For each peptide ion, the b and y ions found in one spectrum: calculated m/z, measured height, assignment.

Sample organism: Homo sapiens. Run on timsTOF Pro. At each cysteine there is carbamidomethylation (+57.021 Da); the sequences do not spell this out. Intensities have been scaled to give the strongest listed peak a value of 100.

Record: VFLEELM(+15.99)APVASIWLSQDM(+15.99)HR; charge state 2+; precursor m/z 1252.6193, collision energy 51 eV
pic 731.397 intensité 100 <b(6)>
pic 574.240 intensité 87 <y(4)>
pic 247.144 intensité 67 <b(2)>
pic 902.415 intensité 65 <y(7)>
pic 1359.647 intensité 61 <y(11)>
pic 878.433 intensité 49 <b(7)>
pic 489.271 intensité 47 <b(4)>
pic 1201.578 intensité 43 <y(9)>
pic 789.331 intensité 36 <y(6)>
pic 618.313 intensité 28 <b(5)>
pic 1088.494 intensité 24 <y(8)>
pic 949.470 intensité 22 <b(8)>
pic 1046.523 intensité 10 <b(9)>
pic 1555.769 intensité 10 <y(13)>

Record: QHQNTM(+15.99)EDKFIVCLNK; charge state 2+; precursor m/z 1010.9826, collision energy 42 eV
pic 534.270 intensité 100 <y(4)>
pic 374.240 intensité 80 <y(3)>
pic 261.156 intensité 77 <y(2)>
pic 508.226 intensité 61 <b(4)>
pic 756.309 intensité 48 <b(6)>
pic 633.339 intensité 44 <y(5)>
pic 1000.379 intensité 33 <b(8)>
pic 394.183 intensité 31 <b(3)>
pic 1136.613 intensité 31 <y(9)>
pic 746.423 intensité 23 <y(6)>
pic 266.125 intensité 22 <b(2)>
pic 1513.739 intensité 9 <y(12)>

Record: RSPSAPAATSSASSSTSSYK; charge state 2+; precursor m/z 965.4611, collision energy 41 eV
pic 484.240 intensité 100 <y(4)>
pic 759.352 intensité 90 <y(7)>
pic 310.176 intensité 79 <y(2)>
pic 499.262 intensité 75 <b(5)>
pic 846.384 intensité 70 <y(8)>
pic 585.288 intensité 69 <y(5)>
pic 917.421 intensité 69 <y(9)>
pic 839.437 intensité 59 <b(9)>
pic 1620.746 intensité 48 <b(18)>
pic 1004.453 intensité 21 <y(10)>